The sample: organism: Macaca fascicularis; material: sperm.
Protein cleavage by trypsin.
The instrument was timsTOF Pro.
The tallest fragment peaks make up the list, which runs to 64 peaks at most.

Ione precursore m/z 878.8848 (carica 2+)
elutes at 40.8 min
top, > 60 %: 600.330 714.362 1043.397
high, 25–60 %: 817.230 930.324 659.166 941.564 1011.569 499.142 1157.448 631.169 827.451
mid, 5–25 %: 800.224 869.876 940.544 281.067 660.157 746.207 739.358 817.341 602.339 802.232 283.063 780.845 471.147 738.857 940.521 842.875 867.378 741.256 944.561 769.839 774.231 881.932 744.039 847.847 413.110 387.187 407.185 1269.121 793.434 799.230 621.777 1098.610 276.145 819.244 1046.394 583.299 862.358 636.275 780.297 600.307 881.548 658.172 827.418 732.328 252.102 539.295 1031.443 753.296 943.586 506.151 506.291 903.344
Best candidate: C[+39.9949]HMSC[+57.0215]SALLNPNLEK - leaning
Interpreted peaks:
281.067,b2
471.147,a4
499.142,b4
506.291,y9(2+)
583.299,y5-NH3
600.330,y5
631.169,a5
659.166,b5
714.362,y6
732.328,b13-H2O(2+)
738.857,y13(2+)
739.358,y13(2+) M+1
746.207,b6
799.230,b7-H2O
817.230,b7
827.451,y7
869.876,precursor-H2O(2+)
930.324,b8
940.544,y8
1011.569,y9
1043.397,b9
1098.610,y10
1157.448,b10